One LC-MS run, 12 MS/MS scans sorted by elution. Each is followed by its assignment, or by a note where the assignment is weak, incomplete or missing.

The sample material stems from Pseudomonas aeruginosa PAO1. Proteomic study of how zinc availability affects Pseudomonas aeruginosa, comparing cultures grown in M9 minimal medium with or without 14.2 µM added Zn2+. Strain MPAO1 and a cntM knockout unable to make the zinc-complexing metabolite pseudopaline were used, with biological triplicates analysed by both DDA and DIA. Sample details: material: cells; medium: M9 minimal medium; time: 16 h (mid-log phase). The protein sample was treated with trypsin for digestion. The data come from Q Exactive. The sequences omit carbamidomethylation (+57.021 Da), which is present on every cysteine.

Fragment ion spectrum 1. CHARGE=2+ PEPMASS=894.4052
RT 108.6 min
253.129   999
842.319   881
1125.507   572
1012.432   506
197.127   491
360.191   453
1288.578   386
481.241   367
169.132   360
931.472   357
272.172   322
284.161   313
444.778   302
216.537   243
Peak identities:
253.129: y2 +PH
842.319: y8
1012.432: y10 +GL
1125.507: y11 +L
1288.578: y12 +Y
169.132: internal-PV-CO
197.127: internal-PV
284.161: internal-SPV
360.191: internal-PVY
Matches: {"SESPVYLGLSSEDGNPH": "90%"}
Modifications: none
Calculated mass: 1786.8010 Da
Bonds covered: 5 of 16
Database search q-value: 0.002
Protein: Resistance-Nodulation-Cell Division (RND) multidrug efflux membrane fusion protein MexE (mexE, Q9I0Y9)
Termini: one end was not made by the enzyme

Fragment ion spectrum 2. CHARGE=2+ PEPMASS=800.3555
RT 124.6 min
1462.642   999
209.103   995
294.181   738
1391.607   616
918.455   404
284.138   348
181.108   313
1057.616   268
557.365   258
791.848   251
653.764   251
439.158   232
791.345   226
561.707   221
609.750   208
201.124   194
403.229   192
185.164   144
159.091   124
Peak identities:
294.181: y2 +FK
1391.607: y12
1462.642: y13 +A
209.103: b2 +HA
439.158: b4 +DD
561.707: b10 2+
653.764: b12 2+ +LA
181.108: a2
791.345: p-H2O 2+
791.848: p-NH3 2+
201.124: internal-SL
Matches: {"HADDNEPFSSLAFK with a sodium ion in place of a proton (+21.982 Da); the site is not settled": "40%"}

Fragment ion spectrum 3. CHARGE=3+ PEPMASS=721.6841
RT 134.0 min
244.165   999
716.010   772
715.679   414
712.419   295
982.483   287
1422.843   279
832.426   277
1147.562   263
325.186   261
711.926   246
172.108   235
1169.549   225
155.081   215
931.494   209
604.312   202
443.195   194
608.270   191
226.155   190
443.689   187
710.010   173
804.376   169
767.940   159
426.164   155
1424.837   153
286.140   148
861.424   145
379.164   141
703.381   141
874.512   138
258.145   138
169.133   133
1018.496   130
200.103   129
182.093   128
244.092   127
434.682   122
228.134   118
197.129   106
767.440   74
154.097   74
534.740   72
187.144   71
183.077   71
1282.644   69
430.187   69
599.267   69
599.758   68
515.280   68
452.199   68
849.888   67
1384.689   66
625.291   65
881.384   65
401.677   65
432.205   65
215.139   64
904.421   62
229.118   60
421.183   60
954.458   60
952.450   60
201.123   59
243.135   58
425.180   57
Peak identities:
244.165: y2 +PK
604.312: y5 +SCL
703.381: y6 +V
832.426: y7 +E
931.494: y8 +V
1169.549: y10 +SE[Cation:Na]
1282.644: y11 +I
982.483: y18 2+
200.103: b2 +QA
226.155: y2-H2O
182.093: b2-H2O
183.077: b2-NH3
425.180: b5-H2O
426.164: b5-NH3
625.291: b7-H2O
432.205: b9-H2O 2+
608.270: b12-NH3 2+
172.108: a2
715.679: p-H2O 3+
716.010: p-NH3 3+
187.144: internal-TI-CO
197.129: internal-TI-H2O
201.123: internal-IS
215.139: internal-TI
229.118: internal-VE
243.135: internal-EI
244.092: internal-GGE
Matches: {"QAGGEISHTISEVEVSCLPK and a sodium ion in place of a proton (+21.982 Da), position not fixed by the fragments": "90%"}
Protein: Large ribosomal subunit protein bL25 (rplY, Q9HVC4)

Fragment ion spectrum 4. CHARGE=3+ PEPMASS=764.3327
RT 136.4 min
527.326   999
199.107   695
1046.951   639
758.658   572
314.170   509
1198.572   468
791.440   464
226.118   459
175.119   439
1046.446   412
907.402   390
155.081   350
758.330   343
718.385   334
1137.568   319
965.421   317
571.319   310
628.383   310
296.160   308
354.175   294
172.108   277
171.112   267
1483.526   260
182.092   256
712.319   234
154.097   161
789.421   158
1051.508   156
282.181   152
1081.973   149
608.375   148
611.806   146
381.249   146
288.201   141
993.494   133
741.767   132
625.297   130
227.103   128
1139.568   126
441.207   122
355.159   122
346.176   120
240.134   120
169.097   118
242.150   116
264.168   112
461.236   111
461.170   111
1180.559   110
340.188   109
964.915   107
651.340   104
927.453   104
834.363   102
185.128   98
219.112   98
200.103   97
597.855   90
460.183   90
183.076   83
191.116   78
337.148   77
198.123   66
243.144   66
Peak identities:
175.119: y1 +R
288.201: y2 +L
527.326: y5 +PAA
264.168: y5 2+
628.383: y6 +T
791.440: y7 +Y
993.494: y9 +SD
907.402: y16 2+
964.915: y17 2+ +D
1046.446: y18 2+ +Y
1081.973: y19 2+ +A
200.103: b2 +QA
182.092: b2-H2O
183.076: b2-NH3
460.183: b4-H2O
461.170: b4-NH3
1483.526: b13-NH3
172.108: a2
758.330: p-H2O 3+
758.658: p-NH3 3+
240.134: internal-PAA
1046.951: y18 2+ iso1
Matches: {"QAYDFNYSASESDYTPAALR plus a sodium ion in place of a proton (+21.982 Da), site not determined": "90%"}
Protein: Uncharacterized protein PA3922 (PA3922, Q9HX91)

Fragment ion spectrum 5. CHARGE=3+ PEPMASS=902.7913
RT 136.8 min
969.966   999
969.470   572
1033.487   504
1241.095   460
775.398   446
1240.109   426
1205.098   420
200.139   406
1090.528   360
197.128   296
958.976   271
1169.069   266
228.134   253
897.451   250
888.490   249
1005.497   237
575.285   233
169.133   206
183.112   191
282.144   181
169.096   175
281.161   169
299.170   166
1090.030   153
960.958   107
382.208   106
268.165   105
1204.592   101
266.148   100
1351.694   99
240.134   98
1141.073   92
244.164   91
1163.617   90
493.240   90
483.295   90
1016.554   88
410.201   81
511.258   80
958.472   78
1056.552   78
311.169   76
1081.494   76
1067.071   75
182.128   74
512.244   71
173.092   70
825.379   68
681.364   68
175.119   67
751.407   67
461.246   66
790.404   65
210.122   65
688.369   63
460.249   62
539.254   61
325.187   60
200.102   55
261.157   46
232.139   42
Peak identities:
175.119: y1 +R
232.139: y2 +G
461.246: y4 +TQ
575.285: y5 +N
688.369: y6 +I
775.398: y7 +S
888.490: y8 +L
1016.554: y9 +Q
1163.617: y10 +F
1351.694: y12 +TS
969.470: y18 2+
1033.487: y20 2+ +GA
1090.030: y21 2+ +L
1169.069: y23 2+ +GT
1204.592: y24 2+ +A
1240.109: y25 2+ +A
228.134: b2 +QV
299.170: b3 +A
960.958: y18-NH3 2+
210.122: b2-H2O
281.161: b3-H2O
282.144: b3-NH3
410.201: b5-NH3
511.258: b6-NH3
681.364: b8-NH3
751.407: b9-H2O
200.139: a2
169.096: internal-AP
200.102: internal-AAG
266.148: internal-APP
969.966: y18 2+ iso1
1090.528: y21 2+ iso1
Matches: {"QVAAGTLGAPPAPSDTSFQLSINTQGR with a sodium ion in place of a proton (+21.982 Da); the site is not settled": "90%"}
Protein: Efflux pump membrane transporter (mexF, Q9I0Y8)

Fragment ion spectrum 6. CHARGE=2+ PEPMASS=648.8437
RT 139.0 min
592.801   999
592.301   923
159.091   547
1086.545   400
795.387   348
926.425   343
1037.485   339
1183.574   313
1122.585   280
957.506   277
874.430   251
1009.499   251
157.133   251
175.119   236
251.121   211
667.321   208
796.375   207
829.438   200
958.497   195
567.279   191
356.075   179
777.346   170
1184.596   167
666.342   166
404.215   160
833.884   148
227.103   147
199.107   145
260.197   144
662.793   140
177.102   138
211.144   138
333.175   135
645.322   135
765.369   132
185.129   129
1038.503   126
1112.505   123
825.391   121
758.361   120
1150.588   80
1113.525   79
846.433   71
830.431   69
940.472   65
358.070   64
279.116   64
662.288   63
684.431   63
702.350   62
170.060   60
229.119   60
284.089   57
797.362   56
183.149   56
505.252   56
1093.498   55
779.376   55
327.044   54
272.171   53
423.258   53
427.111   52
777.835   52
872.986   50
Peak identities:
260.197: y2 +LK
423.258: y3 +Y
645.322: y5 +AE[Cation:Na]
829.438: y7 +AI
957.506: y8 +Q
1086.545: y9 +E
1183.574: y10 +P
592.301: y10 2+
211.144: b2 +LP
874.430: b8
1037.485: b9 +Y
1150.588: b10 +L
940.472: y8-NH3
183.149: a2
846.433: a8
1009.499: a9
1122.585: a10
592.801: y10 2+ iso1
Matches: {"LPEQAIAEYLK + a sodium ion in place of a proton (+21.982 Da) (site open)": "90%"}
Protein: Aconitate hydratase B (acnB, Q9I2V5)

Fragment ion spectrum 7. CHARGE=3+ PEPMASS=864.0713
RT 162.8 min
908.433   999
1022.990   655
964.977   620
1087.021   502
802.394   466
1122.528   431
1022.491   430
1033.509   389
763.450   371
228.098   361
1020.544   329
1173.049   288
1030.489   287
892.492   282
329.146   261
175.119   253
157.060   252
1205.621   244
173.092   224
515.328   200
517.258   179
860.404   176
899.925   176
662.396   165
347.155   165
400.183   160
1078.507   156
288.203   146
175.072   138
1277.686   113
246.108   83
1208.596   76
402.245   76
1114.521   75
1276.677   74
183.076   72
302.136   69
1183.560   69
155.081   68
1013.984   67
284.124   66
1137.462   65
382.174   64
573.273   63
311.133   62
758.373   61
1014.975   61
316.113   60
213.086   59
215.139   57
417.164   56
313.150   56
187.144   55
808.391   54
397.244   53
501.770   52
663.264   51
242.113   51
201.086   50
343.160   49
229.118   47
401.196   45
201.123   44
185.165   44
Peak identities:
175.119: y1 +R
288.203: y2 +I
402.245: y3 +N
515.328: y4 +L
662.396: y5 +F
763.450: y6 +T
892.492: y7 +E
1020.544: y8 +Q
1205.621: y10 +GQ
908.433: y16 2+
964.977: y17 2+ +L
1022.491: y18 2+ +D
1087.021: y19 2+ +E
1122.528: y20 2+ +A
1173.049: y21 2+ +T
175.072: b2 +SS
246.108: b3 +A
347.155: b4 +T
501.770: y8-H2O 2+
899.925: y16-NH3 2+
1013.984: y18-NH3 2+
1078.507: y19-NH3 2+
157.060: b2-H2O
228.098: b3-H2O
329.146: b4-H2O
400.183: b5-H2O
155.081: internal-AT-H2O
173.092: internal-AT
183.076: internal-AE-H2O
201.086: internal-AE
201.123: internal-DL-CO
229.118: internal-DL
284.124: internal-TAE-H2O
302.136: internal-TAE
316.113: internal-AED
417.164: internal-TAED
1022.990: y18 2+ iso1
Matches: {"SSATAEDLPDASFAGQQETFLNIR, carrying a sodium ion in place of a proton (+21.982 Da) at an undetermined site": "90%"}
Protein: Phosphoenolpyruvate synthase (ppsA, Q02KR1)

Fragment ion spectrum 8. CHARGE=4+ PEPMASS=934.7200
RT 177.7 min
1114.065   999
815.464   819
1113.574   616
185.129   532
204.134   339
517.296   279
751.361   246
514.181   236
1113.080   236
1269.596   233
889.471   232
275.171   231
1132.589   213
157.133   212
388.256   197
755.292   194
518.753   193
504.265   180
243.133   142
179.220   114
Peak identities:
204.134: y2 +GK
275.171: y3 +A
388.256: y4 +L
517.296: y5 +E
815.464: y8 +NAL
1132.589: y11 +GM[Oxidation]L
185.129: b2 +AL
157.133: a2
243.133: internal-IE
Matches: {"ALIEQCDIPVFHDDQHGTAIVTAAGM[Oxidation]LNALELAGK via the M+1 peak": "60%"}

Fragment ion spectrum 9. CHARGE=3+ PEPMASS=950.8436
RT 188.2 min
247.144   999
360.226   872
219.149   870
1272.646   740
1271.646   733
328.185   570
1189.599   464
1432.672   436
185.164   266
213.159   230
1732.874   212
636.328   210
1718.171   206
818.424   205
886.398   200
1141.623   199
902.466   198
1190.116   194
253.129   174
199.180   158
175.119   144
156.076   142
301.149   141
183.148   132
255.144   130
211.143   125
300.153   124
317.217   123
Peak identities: no ion series assigned
Matches: not identified

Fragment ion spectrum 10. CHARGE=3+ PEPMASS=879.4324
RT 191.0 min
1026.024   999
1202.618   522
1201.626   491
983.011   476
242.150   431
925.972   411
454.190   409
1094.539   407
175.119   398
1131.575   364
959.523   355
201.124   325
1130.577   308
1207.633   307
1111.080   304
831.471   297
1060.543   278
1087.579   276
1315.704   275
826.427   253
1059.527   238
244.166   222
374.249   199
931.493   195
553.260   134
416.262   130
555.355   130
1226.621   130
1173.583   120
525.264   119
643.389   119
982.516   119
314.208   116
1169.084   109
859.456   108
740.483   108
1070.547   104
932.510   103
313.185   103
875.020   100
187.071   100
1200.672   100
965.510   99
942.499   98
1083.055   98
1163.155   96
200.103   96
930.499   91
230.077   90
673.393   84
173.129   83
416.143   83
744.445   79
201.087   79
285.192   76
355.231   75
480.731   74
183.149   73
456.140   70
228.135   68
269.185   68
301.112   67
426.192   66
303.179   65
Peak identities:
175.119: y1 +R
303.179: y2 +Q
416.262: y3 +L
643.389: y5 +NI
744.445: y6 +T
831.471: y7 +S
983.011: y18 2+
1083.055: y20 2+ +IS
1169.084: y22 2+ +DG
942.499: y8-H2O
1070.547: y9-H2O
Matches: {"NANDGISIAQTAEGALQESTNILQR, carrying a sodium ion in place of a proton (+21.982 Da) at an undetermined site": "40%", "LEEHLRSEM[Oxidation]DAELARTADHLQR": "5%"}

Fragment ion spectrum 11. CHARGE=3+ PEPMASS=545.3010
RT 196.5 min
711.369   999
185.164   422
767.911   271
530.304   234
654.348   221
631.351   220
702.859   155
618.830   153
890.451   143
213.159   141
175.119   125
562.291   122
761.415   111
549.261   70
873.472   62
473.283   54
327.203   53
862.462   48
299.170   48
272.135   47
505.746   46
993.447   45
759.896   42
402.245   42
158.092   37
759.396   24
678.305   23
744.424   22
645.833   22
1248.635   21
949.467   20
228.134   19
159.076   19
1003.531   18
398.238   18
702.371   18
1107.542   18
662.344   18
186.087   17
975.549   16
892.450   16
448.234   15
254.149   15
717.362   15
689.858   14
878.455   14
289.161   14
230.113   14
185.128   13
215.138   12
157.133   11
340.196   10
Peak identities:
175.119: y1 +R
289.161: y2 +N
402.245: y3 +L
473.283: y4 +A
530.304: y5 +G
631.351: y6 +T
873.472: y8 +EI
505.746: y9 2+ +D[Cation:Na]
562.291: y10 2+ +L
618.830: y11 2+ +L
654.348: y12 2+ +A
711.369: y13 2+ +N
767.911: y14 2+ +L
213.159: b2 +VL
327.203: b3 +N
398.238: b4 +A
761.415: b7 +LLD[Cation:Na]
890.451: b8 +E
158.092: y1-NH3
272.135: y2-NH3
645.833: y12-NH3 2+
702.371: y13-H2O 2+
702.859: y13-NH3 2+
759.396: y14-NH3 2+
185.164: a2
862.462: a8
157.133: internal-AL-CO
159.076: internal-TG
185.128: internal-AL
186.087: internal-NA
215.138: internal-IT
228.134: internal-LN
230.113: internal-TGA
299.170: internal-LNA
759.896: y14-NH3 2+ iso1
Matches: {"VLNALLDEITGALNR and a sodium ion in place of a proton (+21.982 Da), position not fixed by the fragments": "90%"}
Protein: DNA-binding protein HU-alpha (hupA, Q9HTL0)

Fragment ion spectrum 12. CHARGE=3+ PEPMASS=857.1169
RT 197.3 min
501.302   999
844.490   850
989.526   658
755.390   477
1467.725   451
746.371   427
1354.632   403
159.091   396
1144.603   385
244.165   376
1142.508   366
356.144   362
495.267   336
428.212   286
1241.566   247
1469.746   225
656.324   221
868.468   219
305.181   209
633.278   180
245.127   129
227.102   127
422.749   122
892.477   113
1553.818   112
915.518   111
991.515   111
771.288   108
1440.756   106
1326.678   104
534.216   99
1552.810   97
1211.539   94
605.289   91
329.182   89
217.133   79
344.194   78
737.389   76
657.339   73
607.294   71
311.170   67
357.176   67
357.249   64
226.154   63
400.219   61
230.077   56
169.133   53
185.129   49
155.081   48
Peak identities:
244.165: y2 +PK
357.249: y3 +L
892.477: y8
989.526: y9 +P
495.267: y9 2+
329.182: b3 +ISQ
1142.508: b10
1241.566: b11 +V
1354.632: b12 +L
1467.725: b13 +L
226.154: y2-H2O
311.170: b3-H2O
534.216: b5-NH3
Matches: {"ISQEALTFDDVLLIPGYSEVLPK with a sodium ion in place of a proton (+21.982 Da) (unlocalised)": "40%"}